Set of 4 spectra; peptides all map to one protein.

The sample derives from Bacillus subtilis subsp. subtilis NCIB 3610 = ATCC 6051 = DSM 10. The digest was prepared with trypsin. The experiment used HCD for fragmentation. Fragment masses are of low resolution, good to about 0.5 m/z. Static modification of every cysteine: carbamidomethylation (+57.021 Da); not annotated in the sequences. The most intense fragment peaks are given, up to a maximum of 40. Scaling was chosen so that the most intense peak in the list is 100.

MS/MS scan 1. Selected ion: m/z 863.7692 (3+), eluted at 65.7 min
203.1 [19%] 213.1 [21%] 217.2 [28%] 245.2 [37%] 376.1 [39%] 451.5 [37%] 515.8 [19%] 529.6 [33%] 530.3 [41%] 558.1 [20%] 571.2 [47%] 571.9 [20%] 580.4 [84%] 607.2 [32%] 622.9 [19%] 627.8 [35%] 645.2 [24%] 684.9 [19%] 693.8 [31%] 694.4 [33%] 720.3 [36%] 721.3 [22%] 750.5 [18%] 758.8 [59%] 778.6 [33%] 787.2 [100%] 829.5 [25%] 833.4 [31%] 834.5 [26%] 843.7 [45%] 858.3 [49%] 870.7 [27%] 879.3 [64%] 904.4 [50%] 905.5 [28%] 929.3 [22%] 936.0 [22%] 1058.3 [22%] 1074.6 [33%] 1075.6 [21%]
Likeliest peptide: TEEERFHETLNEGLAILSEMIK (firm, 99%)
Peak assignments: 529.6 b8++; 607.2 y5; 645.2 b5; 684.9 b11-H2O++ or b18-H2O+++; 693.8 b11++; 720.3 y6; 721.3 y6 M+1; 758.8 b12++; 787.2 y20+++ or b13++; 833.4 y7; 843.7 b14++; 879.3 b15++; 904.4 y8; 905.5 y8 M+1; 929.3 b7; 1058.3 b8; 1074.6 y10; 1075.6 y10 M+1

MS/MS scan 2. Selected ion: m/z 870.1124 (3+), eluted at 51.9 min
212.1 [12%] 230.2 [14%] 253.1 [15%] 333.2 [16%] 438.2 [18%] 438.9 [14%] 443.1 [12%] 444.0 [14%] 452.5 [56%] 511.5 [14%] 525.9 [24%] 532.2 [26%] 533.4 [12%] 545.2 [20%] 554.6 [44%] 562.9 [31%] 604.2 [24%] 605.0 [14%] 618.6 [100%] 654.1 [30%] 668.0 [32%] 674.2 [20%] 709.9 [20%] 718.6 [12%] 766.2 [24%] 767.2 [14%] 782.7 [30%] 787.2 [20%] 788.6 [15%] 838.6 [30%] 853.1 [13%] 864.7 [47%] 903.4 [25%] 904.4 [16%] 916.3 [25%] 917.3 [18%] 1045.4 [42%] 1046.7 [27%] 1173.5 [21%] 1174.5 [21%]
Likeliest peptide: LRFDFSHFGQVTKEELEQIER (firm, 99%)
Peak assignments: 253.1 b2-NH3; 525.9 b8++; 532.2 b4; 545.2 y4; 554.6 b9++; 618.6 b10++; 668.0 b11++; 674.2 y5; 718.6 b12++; 766.2 b6; 767.2 b6 M+1; 782.7 b13++; 787.2 y6; 903.4 b7; 904.4 b7 M+1; 916.3 y7; 917.3 y7 M+1; 1045.4 y8; 1173.5 y9

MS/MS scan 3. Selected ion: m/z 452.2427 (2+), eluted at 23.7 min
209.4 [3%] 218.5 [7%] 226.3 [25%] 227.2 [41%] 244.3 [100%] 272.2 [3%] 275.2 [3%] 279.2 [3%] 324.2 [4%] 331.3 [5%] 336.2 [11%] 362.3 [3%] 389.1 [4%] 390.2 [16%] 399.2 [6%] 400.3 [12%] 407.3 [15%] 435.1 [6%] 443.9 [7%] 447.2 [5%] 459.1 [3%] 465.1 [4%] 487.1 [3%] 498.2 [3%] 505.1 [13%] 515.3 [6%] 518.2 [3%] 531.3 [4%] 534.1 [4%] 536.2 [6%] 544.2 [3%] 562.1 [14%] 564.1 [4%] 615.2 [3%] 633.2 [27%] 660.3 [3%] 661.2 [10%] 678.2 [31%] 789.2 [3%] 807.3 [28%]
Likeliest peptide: ENESLLAK (firm, 98%)
Peak assignments: 226.3 b2-H2O; 227.2 b2-NH3; 244.3 b2; 331.3 y3

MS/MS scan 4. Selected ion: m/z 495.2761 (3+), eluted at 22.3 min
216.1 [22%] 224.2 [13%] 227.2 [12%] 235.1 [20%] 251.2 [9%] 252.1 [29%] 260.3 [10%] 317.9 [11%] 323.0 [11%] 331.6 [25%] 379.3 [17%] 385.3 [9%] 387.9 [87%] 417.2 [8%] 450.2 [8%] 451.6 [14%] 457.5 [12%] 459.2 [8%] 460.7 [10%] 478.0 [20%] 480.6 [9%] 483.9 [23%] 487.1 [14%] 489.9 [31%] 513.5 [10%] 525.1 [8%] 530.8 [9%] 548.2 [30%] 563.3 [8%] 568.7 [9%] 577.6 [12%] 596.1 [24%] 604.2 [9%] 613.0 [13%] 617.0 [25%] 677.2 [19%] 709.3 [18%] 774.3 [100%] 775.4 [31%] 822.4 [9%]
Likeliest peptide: NHTATHLLHQALK (firm, 99%)
Peak assignments: 224.2 a2; 235.1 b2-NH3; 252.1 b2; 260.3 y2; 331.6 b6++; 387.9 b7++; 457.5 y12+++; 459.2 y4; 480.6 y8++; 513.5 b9++; 525.1 b5; 530.8 y9++; 577.6 b10++; 613.0 b11++; 617.0 y11++; 709.3 y6; 822.4 y7

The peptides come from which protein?
Alanine--tRNA ligase (alaS, O34526).

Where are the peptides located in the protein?
TEEERFHETLNEGLAILSEMIK (356-377), NHTATHLLHQALK (565-577), LRFDFSHFGQVTKEELEQIER (596-616), ENESLLAK (747-754).

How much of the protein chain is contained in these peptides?
They cover 7% of the protein, 64 of its 878 residues.